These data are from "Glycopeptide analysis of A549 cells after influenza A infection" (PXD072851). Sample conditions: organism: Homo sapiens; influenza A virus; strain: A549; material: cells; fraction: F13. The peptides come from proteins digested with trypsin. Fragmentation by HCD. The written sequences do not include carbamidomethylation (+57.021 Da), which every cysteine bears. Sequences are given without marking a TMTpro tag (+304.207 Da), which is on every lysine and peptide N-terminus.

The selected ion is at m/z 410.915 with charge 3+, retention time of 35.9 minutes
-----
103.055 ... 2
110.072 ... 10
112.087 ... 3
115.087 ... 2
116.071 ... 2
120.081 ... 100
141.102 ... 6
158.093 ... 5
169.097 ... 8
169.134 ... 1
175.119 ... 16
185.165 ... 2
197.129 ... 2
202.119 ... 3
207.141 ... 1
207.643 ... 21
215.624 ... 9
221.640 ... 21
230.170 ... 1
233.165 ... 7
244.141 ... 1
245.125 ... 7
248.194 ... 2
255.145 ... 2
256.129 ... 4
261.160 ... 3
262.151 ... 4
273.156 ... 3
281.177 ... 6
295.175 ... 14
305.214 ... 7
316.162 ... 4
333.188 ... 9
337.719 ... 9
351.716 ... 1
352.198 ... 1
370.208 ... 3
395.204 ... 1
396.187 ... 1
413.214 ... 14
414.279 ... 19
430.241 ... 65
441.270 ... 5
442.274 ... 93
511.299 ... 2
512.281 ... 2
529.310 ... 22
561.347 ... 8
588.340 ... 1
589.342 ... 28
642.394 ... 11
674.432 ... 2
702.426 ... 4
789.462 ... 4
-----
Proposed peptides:
1) HFIVPASR [toss-up]
2) HFLVPASR [toss-up]
Precursor neutral mass: 1229.723 Da
Matched peaks under the best match:
immonium F: 120.081
b1: 442.274
y4: 430.241
b2: 589.342
y5: 529.310
b1²⁺: 221.640
a1: 414.279
y1: 175.119
b2²⁺: 295.175
y4-NH3: 413.214
y6: 642.394
immonium H: 110.072
y3: 333.188
y4²⁺: 215.624
a2: 561.347
int PA: 169.097
int FI-CO: 233.165
cleaved tag: 305.214
y2-NH3: 245.125
int PA-CO: 141.102
y1-NH3: 158.093
y2: 262.151
y3-NH3: 316.162
int PAS: 256.129
y7: 789.462
b3: 702.426
immonium R-NH3: 112.087
int FI: 261.160
y5-H2O: 511.299
y5-NH3: 512.281
int VP: 197.129
a3: 674.432
b3²⁺: 351.716
int VP-CO: 169.134
y2-H2O: 244.141